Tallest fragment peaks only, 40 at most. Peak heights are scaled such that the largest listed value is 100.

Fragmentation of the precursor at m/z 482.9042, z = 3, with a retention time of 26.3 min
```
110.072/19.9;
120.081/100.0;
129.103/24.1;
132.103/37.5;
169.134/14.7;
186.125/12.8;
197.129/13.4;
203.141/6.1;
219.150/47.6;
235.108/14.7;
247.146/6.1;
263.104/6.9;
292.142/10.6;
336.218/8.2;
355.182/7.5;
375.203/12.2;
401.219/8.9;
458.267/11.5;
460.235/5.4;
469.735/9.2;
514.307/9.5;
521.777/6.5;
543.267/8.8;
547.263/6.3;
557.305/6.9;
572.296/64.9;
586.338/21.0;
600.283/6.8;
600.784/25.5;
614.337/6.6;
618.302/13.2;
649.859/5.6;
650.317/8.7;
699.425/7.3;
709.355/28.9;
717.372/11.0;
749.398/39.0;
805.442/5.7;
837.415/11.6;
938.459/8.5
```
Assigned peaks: y(4) (572.296), y(5) (709.355), y(5)++ (355.182), y(6) (837.415), y(7) (938.459), y(7)++ (469.735), y(8)++ (543.267), y(9)++ (600.784), y(10)++ (650.317), b(2) (247.146), a(2) (219.150), internal DF-CO (235.108), internal DF (263.104), imm. H (110.072), imm. F (120.081)
Ranking:
1) FVDFTQHPNWR	99%
Backbone bonds with an ion: 7 of 10
Source protein: Phosphoribosylformylglycinamidine synthase subunit PurQ (purQ, A0A1M6J4J2)
Observed mass: 1445.691 Da

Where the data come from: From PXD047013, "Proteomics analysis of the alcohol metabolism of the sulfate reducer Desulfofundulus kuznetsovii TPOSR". The sample is from Desulfofundulus sp. TPOSR. Experimental condition: strain: TPOSR (DSM 110707); genome: GCF_011393055.1; material: cells; time: mid-exponential phase. Digestion: trypsin. MS instrument: Orbitrap Exploris 480 | fragmentation: HCD.